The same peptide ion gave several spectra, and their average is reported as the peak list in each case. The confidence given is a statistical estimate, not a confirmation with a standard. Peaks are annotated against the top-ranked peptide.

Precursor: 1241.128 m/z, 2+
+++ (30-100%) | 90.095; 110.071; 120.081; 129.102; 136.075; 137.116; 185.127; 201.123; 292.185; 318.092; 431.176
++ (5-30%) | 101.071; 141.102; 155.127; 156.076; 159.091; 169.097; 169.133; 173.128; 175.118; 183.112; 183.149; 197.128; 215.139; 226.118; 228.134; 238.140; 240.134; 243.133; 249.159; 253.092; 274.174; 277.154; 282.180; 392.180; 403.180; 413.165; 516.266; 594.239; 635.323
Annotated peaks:
y1 +K[Label:13C(6)15N(2)]: 155.127
y2 +H: 292.185
y5 +DID: 635.323
b2 +IS: 201.123
b4 +DD: 431.176
y1-H2O: 137.116
y2-H2O: 274.174
b2-H2O: 183.112
b4-H2O: 413.165
a2: 173.128
a4: 403.180
internal-SDD: 318.092
internal-DLY: 392.180
Imm-H: 110.071
Imm-F: 120.081
Imm-Y: 136.075
Leading candidate: ISDDLYVFK[Label:13C(6)15N(2)]DASGTINVDIDHK[Label:13C(6)15N(2)] (0.60); else none of these (0.40)

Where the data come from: This one is from Escherichia coli. Spectra were acquired by HCD fragmentation.